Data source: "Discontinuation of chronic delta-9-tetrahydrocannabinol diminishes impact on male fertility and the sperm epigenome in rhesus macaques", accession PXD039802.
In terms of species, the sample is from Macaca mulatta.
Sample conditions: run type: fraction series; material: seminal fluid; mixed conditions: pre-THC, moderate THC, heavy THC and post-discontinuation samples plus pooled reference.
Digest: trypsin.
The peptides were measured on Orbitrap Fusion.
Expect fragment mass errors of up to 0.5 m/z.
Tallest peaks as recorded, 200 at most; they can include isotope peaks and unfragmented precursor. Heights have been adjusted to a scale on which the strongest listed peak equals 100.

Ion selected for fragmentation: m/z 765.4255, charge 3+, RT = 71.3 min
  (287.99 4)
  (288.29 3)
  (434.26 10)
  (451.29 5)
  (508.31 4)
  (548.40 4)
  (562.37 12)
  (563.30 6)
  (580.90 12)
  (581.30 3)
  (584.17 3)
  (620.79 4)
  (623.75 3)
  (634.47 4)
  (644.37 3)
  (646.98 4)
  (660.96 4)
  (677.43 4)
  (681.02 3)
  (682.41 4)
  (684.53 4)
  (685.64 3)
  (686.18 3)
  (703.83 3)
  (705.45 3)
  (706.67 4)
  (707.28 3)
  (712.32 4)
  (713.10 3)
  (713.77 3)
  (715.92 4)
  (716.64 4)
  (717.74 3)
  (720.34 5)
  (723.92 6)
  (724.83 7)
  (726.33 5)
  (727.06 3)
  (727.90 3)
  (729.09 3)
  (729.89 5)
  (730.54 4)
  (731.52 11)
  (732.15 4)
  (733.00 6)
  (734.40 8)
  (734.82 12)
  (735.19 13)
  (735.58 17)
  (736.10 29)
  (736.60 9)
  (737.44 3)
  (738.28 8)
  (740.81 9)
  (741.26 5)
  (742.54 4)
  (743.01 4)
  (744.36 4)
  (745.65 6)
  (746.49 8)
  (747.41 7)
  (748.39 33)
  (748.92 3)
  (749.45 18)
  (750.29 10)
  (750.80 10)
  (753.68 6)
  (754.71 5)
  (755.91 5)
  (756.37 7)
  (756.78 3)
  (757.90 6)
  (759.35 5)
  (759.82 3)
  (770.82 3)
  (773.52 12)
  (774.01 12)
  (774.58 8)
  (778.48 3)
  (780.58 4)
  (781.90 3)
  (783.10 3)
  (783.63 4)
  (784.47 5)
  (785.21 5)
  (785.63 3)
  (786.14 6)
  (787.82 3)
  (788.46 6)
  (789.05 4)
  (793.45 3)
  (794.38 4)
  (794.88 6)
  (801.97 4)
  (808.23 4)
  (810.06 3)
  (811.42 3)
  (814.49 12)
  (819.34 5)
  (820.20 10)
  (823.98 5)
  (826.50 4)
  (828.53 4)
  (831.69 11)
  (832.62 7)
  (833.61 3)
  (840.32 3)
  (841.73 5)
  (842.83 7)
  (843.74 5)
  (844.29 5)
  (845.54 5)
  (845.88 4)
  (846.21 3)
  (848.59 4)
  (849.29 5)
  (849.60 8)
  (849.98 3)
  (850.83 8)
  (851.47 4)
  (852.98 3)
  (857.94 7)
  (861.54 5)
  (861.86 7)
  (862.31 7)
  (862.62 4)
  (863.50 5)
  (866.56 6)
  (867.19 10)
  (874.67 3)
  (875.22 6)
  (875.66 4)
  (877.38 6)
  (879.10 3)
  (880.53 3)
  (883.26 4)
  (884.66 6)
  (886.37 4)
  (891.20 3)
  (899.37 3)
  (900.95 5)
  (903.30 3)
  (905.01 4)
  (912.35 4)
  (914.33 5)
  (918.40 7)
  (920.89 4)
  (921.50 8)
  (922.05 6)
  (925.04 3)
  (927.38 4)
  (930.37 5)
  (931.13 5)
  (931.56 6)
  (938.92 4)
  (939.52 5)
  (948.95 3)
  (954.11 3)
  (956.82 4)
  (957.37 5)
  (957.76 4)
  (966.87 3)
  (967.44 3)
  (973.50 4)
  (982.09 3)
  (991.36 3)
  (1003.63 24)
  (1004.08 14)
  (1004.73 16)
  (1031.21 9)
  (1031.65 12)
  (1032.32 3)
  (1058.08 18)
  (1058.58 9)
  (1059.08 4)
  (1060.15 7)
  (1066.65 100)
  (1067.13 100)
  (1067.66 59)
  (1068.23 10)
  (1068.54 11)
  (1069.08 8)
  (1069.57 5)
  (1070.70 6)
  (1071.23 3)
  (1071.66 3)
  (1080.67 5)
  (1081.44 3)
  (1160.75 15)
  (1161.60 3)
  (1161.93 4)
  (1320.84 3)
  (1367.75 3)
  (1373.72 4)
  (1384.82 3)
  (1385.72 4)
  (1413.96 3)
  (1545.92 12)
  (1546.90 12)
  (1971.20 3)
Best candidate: (tmtpro)-EQWPQC(cam)PTIK(tmtpro)EIR via the M+1 peak
Reliability: 75%
Next best: (tmtpro)-EQ(deam)WPQC(cam)PTIK(tmtpro)EIR (prob. 10%)
Neutral mass: 2293.255 Da (M+1 peak)
Interpreted peaks (top candidate):
y2+	288.29
b1+	434.26
b2+	562.37
y7++	580.90
b3-NH3+	731.52
b3+	748.39
y10++	773.52
y4-H2O+	831.69
b4+	845.54
y4+	849.60
b5+	973.50
b11++	1003.63
y7+	1160.75
y7+ 13C	1161.60
y8+	1320.84
y10+	1545.92
y10+ 13C	1546.90